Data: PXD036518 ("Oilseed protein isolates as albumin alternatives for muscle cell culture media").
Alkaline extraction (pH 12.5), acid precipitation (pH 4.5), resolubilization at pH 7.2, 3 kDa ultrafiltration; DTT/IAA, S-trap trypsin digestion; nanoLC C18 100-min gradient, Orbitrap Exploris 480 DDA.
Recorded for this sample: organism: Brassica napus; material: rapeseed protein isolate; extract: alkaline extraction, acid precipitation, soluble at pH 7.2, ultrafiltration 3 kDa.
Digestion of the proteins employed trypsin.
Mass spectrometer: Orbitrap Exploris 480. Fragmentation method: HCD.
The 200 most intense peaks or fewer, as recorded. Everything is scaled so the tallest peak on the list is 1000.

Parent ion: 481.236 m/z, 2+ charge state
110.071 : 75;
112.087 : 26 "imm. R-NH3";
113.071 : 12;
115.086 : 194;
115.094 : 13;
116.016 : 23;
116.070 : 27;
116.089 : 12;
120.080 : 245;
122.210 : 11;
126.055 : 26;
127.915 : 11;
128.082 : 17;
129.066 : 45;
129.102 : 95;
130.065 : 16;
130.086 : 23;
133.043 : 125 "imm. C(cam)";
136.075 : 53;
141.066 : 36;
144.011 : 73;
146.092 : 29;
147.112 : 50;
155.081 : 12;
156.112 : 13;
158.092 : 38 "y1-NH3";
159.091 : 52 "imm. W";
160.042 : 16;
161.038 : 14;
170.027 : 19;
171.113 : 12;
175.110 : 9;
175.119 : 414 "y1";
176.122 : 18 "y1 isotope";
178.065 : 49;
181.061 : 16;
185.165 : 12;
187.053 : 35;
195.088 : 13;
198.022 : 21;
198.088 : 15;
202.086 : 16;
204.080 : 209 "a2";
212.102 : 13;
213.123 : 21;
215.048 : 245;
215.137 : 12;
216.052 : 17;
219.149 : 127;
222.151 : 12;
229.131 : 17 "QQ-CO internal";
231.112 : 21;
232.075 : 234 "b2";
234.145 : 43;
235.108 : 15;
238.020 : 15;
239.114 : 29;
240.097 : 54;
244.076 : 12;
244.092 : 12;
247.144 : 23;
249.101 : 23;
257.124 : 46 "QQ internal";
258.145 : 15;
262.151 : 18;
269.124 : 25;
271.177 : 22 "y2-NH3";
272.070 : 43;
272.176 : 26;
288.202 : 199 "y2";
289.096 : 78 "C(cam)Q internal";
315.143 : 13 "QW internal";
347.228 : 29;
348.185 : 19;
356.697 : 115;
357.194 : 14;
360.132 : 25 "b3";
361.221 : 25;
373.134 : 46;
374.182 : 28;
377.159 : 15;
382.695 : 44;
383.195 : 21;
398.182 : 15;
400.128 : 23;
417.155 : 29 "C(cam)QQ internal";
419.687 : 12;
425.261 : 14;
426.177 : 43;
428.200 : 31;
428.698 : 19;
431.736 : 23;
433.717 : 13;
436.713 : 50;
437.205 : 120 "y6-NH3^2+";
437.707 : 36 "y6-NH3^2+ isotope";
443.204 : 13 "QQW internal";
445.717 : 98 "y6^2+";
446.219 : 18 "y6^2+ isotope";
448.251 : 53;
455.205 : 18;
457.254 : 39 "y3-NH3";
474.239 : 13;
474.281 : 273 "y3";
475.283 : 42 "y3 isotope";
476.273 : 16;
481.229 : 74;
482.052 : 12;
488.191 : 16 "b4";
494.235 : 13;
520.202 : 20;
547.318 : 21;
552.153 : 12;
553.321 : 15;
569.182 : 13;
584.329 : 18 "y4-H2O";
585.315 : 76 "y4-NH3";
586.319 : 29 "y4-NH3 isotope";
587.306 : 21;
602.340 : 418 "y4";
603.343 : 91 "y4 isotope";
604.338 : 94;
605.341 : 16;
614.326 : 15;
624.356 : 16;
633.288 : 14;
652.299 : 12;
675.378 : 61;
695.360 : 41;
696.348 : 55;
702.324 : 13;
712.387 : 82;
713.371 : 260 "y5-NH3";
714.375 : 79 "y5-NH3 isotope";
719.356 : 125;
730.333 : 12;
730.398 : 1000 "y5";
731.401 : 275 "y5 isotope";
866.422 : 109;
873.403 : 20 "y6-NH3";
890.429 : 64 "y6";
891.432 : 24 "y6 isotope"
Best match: AC(cam)QQWIR (prob. 0.99)
Chemical formula: C41H64N14O11S; Calculated mass: 960.4600 Da; Bonds covered: 6 of 6; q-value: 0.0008; Order taken from the database: none